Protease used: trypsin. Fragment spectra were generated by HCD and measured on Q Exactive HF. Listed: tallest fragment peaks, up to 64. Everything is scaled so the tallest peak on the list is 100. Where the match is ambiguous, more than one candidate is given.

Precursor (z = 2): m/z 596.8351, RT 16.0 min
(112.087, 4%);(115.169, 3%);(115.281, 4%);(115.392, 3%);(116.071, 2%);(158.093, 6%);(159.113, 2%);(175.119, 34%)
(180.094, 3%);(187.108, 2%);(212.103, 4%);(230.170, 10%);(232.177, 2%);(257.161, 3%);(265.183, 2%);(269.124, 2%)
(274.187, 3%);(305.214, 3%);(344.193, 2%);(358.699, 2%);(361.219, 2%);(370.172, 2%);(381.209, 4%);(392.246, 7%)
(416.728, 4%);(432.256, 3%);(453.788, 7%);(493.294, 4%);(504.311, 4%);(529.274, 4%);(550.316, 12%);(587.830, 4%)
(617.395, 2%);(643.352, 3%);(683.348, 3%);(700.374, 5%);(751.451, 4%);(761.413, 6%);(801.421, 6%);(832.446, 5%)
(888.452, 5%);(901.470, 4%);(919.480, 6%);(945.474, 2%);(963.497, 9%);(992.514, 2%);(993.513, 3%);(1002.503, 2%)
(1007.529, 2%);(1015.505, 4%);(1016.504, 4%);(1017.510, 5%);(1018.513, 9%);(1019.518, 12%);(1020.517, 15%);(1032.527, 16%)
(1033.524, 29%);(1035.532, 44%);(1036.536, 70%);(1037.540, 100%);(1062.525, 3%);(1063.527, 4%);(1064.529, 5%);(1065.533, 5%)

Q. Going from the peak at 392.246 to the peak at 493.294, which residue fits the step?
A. A gap of 101.048 fits threonine (T), residue mass 101.048.

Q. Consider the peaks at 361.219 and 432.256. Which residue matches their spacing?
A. The match is alanine (A): gap 71.037, residue mass 71.037.

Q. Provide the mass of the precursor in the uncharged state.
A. 1191.656 Da, i.e. (m/z − 1.00728) × 2.

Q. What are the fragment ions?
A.
mz,ion
112.087,imm R-NH3
158.093,y1-NH3
175.119,y1
257.161,y2-NH3
269.124,int GPN
274.187,y2
305.214,tag ion
344.193,y3-NH3
361.219,y3
370.172,int TGPN
392.246,b1
432.256,y4
493.294,b2
529.274,y5-NH3
550.316,b3
587.830,prec-H2O 2+
643.352,y6
683.348,y7-NH3
700.374,y7
761.413,b5
801.421,y8
832.446,b6
901.470,b7-H2O
919.480,b7

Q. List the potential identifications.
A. [TMTpro]-STGPNASVR
Estimated confidence: 99%

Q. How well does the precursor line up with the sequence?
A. Error in ppm: +2.0 (calculated m/z 596.8339).

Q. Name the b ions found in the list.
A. b1, b2, b3, b5, b6 and b7.

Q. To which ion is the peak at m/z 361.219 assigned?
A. The ion at m/z 361.219 is y3, corresponding to the last 3 residues (SVR), charge 1+.